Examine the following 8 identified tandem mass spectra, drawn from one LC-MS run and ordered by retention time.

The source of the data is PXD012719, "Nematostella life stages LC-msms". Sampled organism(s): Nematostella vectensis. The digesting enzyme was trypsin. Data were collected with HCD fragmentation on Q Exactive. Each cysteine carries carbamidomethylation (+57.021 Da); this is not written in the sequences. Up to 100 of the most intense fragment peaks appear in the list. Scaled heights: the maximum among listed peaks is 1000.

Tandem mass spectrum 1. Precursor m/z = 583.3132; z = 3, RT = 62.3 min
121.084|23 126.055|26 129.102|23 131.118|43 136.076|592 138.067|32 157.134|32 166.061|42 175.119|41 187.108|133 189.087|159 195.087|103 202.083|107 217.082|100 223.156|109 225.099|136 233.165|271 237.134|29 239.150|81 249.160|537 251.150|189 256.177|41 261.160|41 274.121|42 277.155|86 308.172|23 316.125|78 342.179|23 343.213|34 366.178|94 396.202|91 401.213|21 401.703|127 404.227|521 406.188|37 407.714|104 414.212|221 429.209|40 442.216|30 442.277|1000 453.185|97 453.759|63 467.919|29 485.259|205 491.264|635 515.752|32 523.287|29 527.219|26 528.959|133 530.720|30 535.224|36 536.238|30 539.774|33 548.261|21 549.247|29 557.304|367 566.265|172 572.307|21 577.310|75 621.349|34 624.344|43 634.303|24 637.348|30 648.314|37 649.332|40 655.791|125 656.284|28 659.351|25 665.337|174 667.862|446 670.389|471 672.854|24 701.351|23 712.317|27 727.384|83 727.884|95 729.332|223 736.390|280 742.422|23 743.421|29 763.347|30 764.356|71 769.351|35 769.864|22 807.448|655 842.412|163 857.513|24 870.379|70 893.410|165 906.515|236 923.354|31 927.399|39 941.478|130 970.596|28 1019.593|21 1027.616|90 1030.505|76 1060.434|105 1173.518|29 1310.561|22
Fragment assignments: y2 187.108; y3 343.213; y4 442.277; y5 557.304; y6 670.389; y7 807.448; y7 2+ 404.227; y8 906.515; y8 2+ 453.759; y9 1019.593; y11 2+ 624.344; y12 2+ 667.862; y13 2+ 736.390; y13 3+ 491.264; y14 3+ 528.959; b2 277.155; b3 414.212; b6 729.332; b7 842.412; b8 941.478; b9 2+ 539.774; y12-NH3 2+ 659.351; y13-H2O 2+ 727.384; y13-NH3 2+ 727.884; b3-H2O 396.202; a2 249.160; precursor-H2O 3+ 577.310; SN internal 202.083; LH-CO internal 223.156; HS internal 225.099; VH internal 237.134; LH internal 251.150; VR internal 256.177; SNN internal 316.125; NNI internal 342.179; HLD internal 366.178; SNNI internal 429.209; HSNN internal 453.185; imm. Y 136.076
Leading candidate: YLHSNNIVHLDVRPA
Match probability: 99%

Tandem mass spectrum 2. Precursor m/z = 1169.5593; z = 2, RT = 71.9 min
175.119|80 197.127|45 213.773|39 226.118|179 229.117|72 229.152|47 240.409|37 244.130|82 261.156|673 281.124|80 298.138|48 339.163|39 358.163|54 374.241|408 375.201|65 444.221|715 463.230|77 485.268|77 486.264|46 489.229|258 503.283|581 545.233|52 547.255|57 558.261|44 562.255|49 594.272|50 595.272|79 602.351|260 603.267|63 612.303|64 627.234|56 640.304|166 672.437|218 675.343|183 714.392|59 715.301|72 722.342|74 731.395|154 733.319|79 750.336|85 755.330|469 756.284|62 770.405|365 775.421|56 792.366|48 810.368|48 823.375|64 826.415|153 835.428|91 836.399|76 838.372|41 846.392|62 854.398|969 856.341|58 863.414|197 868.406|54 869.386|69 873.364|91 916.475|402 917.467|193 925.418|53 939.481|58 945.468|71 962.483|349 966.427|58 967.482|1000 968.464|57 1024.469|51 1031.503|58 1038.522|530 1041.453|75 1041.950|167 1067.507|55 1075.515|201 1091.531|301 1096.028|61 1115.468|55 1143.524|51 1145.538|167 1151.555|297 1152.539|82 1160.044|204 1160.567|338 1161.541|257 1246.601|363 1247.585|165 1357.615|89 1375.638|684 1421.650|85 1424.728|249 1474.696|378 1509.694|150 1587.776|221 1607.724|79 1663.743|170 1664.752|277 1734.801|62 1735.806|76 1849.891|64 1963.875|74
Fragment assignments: y2 261.156; y3 374.241; y4 503.283; y5 602.351; y6 731.395; y8 916.475; y9 1031.503; y10 1145.538; y11 1246.601; y12 1375.638; y13 1474.696; y14 1587.776; b5 489.229; b6 603.267; b7 750.336; b8 863.414; b9 962.483; b10 1091.531; b13 1421.650; b16 1735.806; b16 2+ 868.406; b18 1963.875; b20 2+ 1096.028; y2-NH3 244.130; y4-H2O 485.268; y4-NH3 486.264; y12-H2O 1357.615; b7-NH3 733.319; b8-NH3 846.392; b9-NH3 945.468; a7 722.342; a8 835.428; precursor-H2O 2+ 1160.044; precursor-NH3 2+ 1160.567; VE internal 229.117; EVE internal 358.163; NFL internal 375.201
Leading candidate: STKGDNFLVETNDGQEVEINK selected as M+1
Match probability: 99%

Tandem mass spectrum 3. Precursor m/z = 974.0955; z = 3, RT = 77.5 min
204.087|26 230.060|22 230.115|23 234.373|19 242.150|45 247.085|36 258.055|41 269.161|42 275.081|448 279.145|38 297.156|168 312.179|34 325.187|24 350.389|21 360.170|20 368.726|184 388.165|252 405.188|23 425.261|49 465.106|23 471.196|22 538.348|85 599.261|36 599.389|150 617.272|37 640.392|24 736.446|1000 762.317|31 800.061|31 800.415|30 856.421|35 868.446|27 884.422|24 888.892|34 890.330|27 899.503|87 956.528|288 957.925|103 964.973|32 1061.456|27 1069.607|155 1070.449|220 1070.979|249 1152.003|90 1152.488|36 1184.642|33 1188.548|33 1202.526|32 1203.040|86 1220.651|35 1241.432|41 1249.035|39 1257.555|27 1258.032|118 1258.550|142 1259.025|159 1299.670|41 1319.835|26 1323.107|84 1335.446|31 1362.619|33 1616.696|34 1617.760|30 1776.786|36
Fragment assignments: y2 312.179; y3 425.261; y4 538.348; y6 736.446; y6 2+ 368.726; y7 899.503; y8 956.528; y9 1069.607; y10 1184.642; y11 1299.670; y15 1776.786; y15 2+ 888.892; y19 2+ 1152.003; y20 2+ 1202.526; y22 2+ 1323.107; b2 275.081; b3 388.165; b5 617.272; y18-H2O 2+ 1061.456; y21-H2O 2+ 1257.555; y21-NH3 2+ 1258.032; b2-NH3 258.055; b5-H2O 599.261; b6-H2O 762.317; a2 247.085; a3 360.170; QT internal 230.115; IQ internal 242.150
Leading candidate: NCIQTYPEHCSDDDDLGYPTIIRH selected as M+1
Match probability: 99%

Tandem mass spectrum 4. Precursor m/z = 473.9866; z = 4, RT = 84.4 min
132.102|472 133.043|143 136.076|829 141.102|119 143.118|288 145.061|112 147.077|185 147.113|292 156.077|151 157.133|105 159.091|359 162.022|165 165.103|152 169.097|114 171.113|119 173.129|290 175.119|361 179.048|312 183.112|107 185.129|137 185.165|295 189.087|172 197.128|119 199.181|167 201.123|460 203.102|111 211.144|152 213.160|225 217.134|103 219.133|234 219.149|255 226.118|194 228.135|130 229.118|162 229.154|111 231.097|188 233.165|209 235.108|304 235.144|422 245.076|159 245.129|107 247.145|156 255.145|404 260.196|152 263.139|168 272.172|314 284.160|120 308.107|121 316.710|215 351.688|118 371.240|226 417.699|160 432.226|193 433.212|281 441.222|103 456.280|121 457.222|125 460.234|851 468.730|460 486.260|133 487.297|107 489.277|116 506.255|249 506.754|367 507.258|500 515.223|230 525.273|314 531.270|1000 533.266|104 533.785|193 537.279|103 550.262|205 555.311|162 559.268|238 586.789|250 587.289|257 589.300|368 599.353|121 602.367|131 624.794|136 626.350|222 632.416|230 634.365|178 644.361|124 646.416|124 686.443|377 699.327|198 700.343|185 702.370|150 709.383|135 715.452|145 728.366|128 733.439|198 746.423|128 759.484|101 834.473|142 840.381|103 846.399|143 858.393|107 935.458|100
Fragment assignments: y1 175.119; y2 272.172; y4 460.234; y5 531.270; y6 644.361; b10 2+ 559.268; b11 2+ 624.794; y2-NH3 255.145; b10-H2O 2+ 550.262
Leading candidate: KMPDRDSLSSMIAGMPR selected as M+1
Match probability: 85%

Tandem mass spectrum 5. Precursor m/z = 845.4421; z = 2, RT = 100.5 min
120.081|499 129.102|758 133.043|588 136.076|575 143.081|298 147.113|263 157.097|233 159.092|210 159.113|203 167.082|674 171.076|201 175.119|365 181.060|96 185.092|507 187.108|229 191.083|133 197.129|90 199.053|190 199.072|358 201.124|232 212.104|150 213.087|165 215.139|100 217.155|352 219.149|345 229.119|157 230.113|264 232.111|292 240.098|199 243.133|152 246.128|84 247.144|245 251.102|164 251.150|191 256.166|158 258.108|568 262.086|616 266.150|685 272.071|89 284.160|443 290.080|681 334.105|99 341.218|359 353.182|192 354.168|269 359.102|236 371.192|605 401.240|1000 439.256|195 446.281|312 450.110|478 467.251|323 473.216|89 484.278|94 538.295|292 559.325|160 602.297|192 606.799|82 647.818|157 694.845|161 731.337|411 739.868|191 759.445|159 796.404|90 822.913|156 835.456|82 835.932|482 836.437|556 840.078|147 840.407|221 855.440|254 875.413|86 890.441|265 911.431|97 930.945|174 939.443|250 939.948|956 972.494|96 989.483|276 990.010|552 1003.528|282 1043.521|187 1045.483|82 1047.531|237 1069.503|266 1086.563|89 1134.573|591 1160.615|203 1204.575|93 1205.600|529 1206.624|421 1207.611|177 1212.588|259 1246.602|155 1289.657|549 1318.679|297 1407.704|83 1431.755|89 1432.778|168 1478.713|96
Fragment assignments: y1 147.113; y7 890.441; y8 1003.528; y9 1134.573; y10 1205.600; y11 1318.679; y12 1431.755; b2 258.108; b3 371.192; b4 484.278; y1-H2O 129.102; b2-H2O 240.098; b3-H2O 353.182; b3-NH3 354.168; b4-NH3 467.251; b5-NH3 538.295; a2 230.113; precursor-H2O 2+ 835.932; precursor-NH3 2+ 836.437
Leading candidate: QELLAMLEEDELKK selected as M+1
Match probability: 99%

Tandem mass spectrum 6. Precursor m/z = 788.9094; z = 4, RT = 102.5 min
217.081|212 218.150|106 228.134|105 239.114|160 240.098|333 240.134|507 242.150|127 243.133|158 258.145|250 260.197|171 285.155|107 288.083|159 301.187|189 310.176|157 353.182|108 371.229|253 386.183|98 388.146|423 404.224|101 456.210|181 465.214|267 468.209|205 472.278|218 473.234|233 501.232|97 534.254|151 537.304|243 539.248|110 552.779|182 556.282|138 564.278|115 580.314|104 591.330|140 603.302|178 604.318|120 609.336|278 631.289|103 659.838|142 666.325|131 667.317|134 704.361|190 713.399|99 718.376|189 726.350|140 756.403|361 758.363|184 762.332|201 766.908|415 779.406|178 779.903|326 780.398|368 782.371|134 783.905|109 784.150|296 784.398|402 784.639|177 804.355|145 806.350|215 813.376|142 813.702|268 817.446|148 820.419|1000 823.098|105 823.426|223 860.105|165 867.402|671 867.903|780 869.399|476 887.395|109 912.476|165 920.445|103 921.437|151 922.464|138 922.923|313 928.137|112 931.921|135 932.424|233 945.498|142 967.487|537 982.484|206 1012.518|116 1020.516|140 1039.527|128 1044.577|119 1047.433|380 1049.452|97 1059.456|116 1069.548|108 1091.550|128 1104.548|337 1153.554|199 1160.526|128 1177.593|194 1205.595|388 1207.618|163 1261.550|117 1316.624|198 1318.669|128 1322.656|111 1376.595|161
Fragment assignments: y2 310.176; y5 580.314; y7 782.371; y8 869.399; y9 982.484; y16 2+ 912.476; y18 2+ 1012.518; y19 2+ 1069.548; y21 2+ 1177.593; y22 3+ 823.098; b5 556.282; y11-H2O 1207.618; b2-H2O 239.114; b2-NH3 240.098; b3-NH3 353.182; b4-NH3 468.209; b5-NH3 539.248; b6-H2O 666.325; b6-NH3 667.317; b7-H2O 779.406; b7-NH3 780.398; precursor-H2O 4+ 783.905; precursor-NH3 4+ 784.150; precursor-NH3 4+ M+1 784.398; y22 3+ M+1 823.426
Leading candidate: QQLDAQLSENTVVKEELDKISSDGNVYK selected as M+2
Match probability: 90%

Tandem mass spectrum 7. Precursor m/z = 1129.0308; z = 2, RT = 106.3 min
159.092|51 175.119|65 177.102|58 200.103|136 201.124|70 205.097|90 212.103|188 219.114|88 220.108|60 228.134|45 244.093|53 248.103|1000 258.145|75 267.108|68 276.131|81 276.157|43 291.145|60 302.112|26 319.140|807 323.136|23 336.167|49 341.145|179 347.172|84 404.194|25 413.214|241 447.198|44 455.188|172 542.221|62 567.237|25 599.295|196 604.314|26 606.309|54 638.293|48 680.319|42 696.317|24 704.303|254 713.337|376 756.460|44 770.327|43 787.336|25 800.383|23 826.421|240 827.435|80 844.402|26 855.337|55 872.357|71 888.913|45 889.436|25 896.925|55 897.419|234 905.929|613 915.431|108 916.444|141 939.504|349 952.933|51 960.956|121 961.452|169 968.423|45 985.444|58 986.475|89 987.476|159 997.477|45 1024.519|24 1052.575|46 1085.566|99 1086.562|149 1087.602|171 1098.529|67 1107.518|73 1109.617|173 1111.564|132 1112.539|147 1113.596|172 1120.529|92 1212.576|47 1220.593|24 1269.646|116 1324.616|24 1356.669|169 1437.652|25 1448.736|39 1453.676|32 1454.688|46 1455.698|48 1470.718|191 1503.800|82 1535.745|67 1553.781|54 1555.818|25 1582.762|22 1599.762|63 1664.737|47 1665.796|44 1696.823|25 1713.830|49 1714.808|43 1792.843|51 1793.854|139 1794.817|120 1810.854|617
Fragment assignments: y2 276.157; y3 413.214; y4 599.295; y5 713.337; y6 826.421; y7 939.504; y9 1109.617; y10 1269.646; y11 1356.669; y12 1470.718; y13 1599.762; y13 2+ 800.383; y15 1810.854; y15 2+ 905.929; b2 248.103; b3 319.140; b4 447.198; b7 787.336; y2-H2O 258.145; y5-NH3 696.317; y12-NH3 1453.676; y15-H2O 1792.843; y15-H2O 2+ 896.925; y15-NH3 2+ 897.419; y16-H2O 2+ 960.956; y16-NH3 2+ 961.452; a2 220.108; a3 291.145; AQ internal 200.103; PN internal 212.103; FA internal 219.114; LN internal 228.134; NE internal 244.093; HE internal 267.108; PNE-H2O internal 323.136; PNE internal 341.145; FAQ internal 347.172; PNEN internal 455.188; PNENS internal 542.221; imm. W 159.092; y12-NH3 M+1 1454.688; y12-NH3 M+2 1455.698
Leading candidate: [Carbamyl]-GFAQPNENSCGILLNWHEK
Match probability: 90%

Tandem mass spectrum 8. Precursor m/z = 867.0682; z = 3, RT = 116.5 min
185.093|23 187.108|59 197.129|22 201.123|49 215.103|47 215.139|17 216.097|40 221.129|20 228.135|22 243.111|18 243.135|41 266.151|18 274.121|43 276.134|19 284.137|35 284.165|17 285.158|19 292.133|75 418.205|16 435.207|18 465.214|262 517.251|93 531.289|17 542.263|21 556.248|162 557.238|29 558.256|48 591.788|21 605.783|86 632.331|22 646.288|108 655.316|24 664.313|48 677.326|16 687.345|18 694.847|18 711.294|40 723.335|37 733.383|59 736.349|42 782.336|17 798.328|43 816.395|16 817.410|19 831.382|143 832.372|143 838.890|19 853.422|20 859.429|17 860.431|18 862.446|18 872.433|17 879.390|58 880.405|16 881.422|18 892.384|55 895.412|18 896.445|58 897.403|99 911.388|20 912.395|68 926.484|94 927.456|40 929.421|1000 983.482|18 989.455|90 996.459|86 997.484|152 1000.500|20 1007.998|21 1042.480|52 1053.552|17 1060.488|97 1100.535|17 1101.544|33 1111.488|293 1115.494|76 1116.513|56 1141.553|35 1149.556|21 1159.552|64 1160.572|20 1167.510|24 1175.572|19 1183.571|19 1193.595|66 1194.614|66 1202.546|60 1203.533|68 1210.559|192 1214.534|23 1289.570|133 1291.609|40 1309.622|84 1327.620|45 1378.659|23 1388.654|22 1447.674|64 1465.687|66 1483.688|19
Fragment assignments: y4 517.251; y5 646.288; y6 832.372; y7 929.421; y7 2+ 465.214; y8 1115.494; y8 2+ 558.256; y9 1202.546; y10 1289.570; y11 1388.654; b2 201.123; b6 711.294; b7 798.328; b8 897.403; b9 996.459; b10 1111.488; b10 2+ 556.248; b11 1210.559; b11 2+ 605.783; b12 1309.622; b12 2+ 655.316; b14 1483.688; y7-NH3 912.395; b8-H2O 879.390; b12-H2O 1291.609; b13-H2O 1378.659; b14-H2O 1465.687; b21-H2O 2+ 1203.533; SV internal 187.108; VD internal 215.103; LE-CO internal 215.139; LE internal 243.135; SW internal 274.121; WP internal 284.137
Leading candidate: SLEDHESVVDVVSSWPWENNNR selected as M+1
Match probability: 99%